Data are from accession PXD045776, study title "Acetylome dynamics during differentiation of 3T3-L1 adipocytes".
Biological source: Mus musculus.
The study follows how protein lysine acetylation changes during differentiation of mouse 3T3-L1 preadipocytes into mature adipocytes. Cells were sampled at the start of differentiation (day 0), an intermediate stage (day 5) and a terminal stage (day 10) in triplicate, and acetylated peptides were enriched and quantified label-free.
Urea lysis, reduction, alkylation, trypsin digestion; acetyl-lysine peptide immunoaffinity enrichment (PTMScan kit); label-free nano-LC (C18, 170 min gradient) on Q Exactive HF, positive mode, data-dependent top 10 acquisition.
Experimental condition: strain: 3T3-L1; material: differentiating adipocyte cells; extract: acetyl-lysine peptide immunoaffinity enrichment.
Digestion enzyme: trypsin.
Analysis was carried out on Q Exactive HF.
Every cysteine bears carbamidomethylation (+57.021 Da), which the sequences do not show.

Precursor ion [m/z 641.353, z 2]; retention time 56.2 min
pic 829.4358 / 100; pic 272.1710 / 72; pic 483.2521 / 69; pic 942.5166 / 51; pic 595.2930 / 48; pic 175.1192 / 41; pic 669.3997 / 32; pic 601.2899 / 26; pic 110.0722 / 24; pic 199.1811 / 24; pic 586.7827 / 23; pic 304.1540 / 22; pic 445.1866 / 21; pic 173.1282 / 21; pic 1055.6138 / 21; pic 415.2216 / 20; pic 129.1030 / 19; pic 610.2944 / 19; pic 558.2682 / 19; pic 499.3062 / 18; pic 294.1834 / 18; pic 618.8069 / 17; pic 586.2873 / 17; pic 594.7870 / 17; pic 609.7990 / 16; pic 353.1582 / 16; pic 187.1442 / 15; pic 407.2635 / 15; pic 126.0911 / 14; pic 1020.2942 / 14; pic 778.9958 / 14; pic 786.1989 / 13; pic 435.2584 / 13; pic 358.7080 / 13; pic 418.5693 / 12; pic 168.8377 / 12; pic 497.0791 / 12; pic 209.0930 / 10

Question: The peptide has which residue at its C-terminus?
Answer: R = arginine.

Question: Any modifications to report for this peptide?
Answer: Yes. What should be reported: acetylation on K6.

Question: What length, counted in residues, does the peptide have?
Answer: Residue count: 10.

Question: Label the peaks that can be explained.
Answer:
175.1192: y1
272.1710: y2
499.3062: y4
669.3997: y5
829.4358: y6
415.2216: y6^2
942.5166: y7
1055.6138: y8
209.0930: b2-H2O
435.2584: b4-H2O
595.2930: b5-H2O
445.1866: internal-CK[Acetyl]N
558.2682: internal-ICK[Acetyl]N
126.0911: imm. K(ac)-NH3

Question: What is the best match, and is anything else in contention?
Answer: EPIICK[Acetyl]NIPR, probability 0.99

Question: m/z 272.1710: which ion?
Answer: m/z 272.1710: y2, the last 2 residues (PR), charge 1+.

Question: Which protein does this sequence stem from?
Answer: Isocitrate dehydrogenase [NADP], mitochondrial (Idh2, P54071), residues 150 to 159.